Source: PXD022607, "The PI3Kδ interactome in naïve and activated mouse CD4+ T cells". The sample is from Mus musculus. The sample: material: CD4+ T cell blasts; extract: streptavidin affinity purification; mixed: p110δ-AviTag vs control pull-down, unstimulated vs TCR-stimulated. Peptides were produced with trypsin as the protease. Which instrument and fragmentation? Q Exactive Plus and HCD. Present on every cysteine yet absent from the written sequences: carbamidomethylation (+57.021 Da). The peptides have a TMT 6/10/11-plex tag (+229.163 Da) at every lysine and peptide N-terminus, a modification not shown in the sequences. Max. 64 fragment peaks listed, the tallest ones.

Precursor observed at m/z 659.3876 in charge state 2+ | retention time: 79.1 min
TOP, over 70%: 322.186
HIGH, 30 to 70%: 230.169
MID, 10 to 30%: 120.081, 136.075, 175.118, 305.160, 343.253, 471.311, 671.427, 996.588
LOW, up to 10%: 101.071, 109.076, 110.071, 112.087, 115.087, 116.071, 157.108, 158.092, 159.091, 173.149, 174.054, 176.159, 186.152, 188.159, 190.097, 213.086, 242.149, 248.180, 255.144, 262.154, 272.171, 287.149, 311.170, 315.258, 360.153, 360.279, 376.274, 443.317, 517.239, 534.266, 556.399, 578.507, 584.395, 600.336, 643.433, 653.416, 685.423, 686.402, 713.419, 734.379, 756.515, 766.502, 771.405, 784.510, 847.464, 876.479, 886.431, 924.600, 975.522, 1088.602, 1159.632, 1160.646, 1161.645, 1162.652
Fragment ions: 175.118 [y1 +R], 322.186 [y2 +F], 534.266 [y4 +PD], 734.379 [y6 +SL], 847.464 [y7 +L], 975.522 [y8 +Q], 343.253 [b1 +L], 471.311 [b2 +Q], 584.395 [b3 +L], 671.427 [b4 +S], 784.510 [b5 +L], 996.588 [b7 +PD], 157.108 [y1-H2O], 158.092 [y1-NH3], 305.160 [y2-NH3], 517.239 [y4-NH3], 653.416 [b4-H2O], 766.502 [b5-H2O], 315.258 [a1], 443.317 [a2], 556.399 [a3], 643.433 [a4], 756.515 [a5], 213.086 [internal PD], 242.149 [internal QL], 360.153 [internal PDF], 101.071 [Q immonium], 112.087 [R-NH3 immonium], 120.081 [F immonium], 230.169 [whole tag]
Possible identities:
  LQLSLPDFR, 99%
PTMs: only the fixed ones
Molecular formula: C58[13C]4H101N14[15N]O16
Calculated mass: 1316.7655 Da
Precursor mass error: -3.7 ppm
Matched intensity: 78%
Bonds covered: 7 of 8
Neutral mass: 1316.761 Da